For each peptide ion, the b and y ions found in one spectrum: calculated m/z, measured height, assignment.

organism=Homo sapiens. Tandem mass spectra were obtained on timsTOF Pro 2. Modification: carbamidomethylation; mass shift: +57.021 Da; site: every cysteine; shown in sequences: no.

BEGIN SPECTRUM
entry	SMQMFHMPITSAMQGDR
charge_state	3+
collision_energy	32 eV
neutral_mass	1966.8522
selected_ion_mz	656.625
#m/z|intensity|annotation
290.146|7|y2
382.671|100|y7++
447.177|62|b7++
475.226|60|y4
606.266|43|y5
677.304|60|y6
745.848|80|y13++
764.336|43|y7
865.383|58|y8
875.397|75|y15++
893.347|40|b7
978.467|7|y9
990.399|91|b8
1075.520|40|y10
1103.484|48|b9
END SPECTRUM

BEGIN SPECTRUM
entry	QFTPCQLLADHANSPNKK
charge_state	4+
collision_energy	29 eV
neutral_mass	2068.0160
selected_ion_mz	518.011
#m/z|intensity|annotation
275.208|8|y2
276.134|6|b2
377.182|19|b3
379.711|6|y7++
389.251|5|y3
448.241|8|y8++
474.235|7|b4
486.303|5|y4
505.754|5|y9++
541.273|33|y10++
573.336|11|y5
597.815|100|y11++
634.265|11|b5
654.357|42|y12++
656.311|5|b11++
687.378|21|y6
718.386|5|y13++
758.416|34|y7
762.324|33|b6
798.402|6|y14++
846.928|7|y15++
875.408|1|b7
895.474|7|y8
897.452|4|y16++
1010.501|3|y9
1081.538|13|y10
1194.623|4|y11
END SPECTRUM

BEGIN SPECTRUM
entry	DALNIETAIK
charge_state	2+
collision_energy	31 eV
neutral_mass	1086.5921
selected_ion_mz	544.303
#m/z|intensity|annotation
260.197|2|y2
300.155|2|b3
331.234|6|y3
414.198|14|b4
432.282|19|y4
527.282|6|b5
561.324|55|y5
656.325|1|b6
674.408|38|y6
757.373|1|b7
788.451|100|y7
828.410|1|b8
901.535|33|y8
941.494|1|b9
972.572|1|y9
END SPECTRUM

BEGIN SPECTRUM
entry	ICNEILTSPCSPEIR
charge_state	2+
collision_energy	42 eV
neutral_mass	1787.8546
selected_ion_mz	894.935
#m/z|intensity|annotation
288.203|65|y2
388.165|66|b3
514.298|73|y4
517.208|77|b4
601.330|30|y5
630.292|91|b5
743.376|56|b6
761.361|38|y6
858.414|100|y7
931.455|85|b8
945.446|57|y8
1046.494|47|y9
1159.578|52|y10
1272.662|23|y11
1401.704|34|y12
END SPECTRUM

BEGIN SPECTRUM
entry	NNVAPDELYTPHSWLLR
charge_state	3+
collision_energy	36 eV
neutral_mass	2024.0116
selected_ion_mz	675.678
#m/z|intensity|annotation
229.093|7|b2
328.162|52|b3
399.199|14|b4
401.287|8|y3
406.232|8|y6++
454.759|11|y7++
496.251|7|b5
505.283|12|y8++
586.814|14|y9++
587.366|9|y4
643.356|16|y10++
674.398|14|y5
676.318|16|b12++
707.878|23|y11++
740.321|5|b7
765.391|9|y12++
811.457|8|y6
813.917|75|y13++
849.436|34|y14++
853.405|7|b8
898.970|12|y15++
908.510|100|y7
955.992|9|y16++
1009.558|29|y8
1172.621|22|y9
1285.705|3|y10
1414.748|10|y11
1529.775|4|y12
END SPECTRUM

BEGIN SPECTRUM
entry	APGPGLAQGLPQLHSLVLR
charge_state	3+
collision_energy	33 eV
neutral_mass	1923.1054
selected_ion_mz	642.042
#m/z|intensity|annotation
288.203|58|y2
362.727|100|y6++
380.193|51|b5
387.271|39|y3
493.277|53|b6
500.355|23|y4
531.825|32|y9++
564.314|44|b7
587.388|29|y5
588.367|29|y10++
616.877|75|y11++
669.370|71|b14++
680.907|46|y12++
692.373|68|b8
716.425|68|y13++
724.446|42|y6
749.394|62|b9
801.478|55|y15++
837.531|39|y7
850.004|50|y16++
862.478|94|b10
878.515|45|y17++
959.531|40|b11
965.589|6|y8
1062.642|77|y9
1087.589|35|b12
1175.726|53|y10
1200.674|73|b13
1232.747|27|y11
END SPECTRUM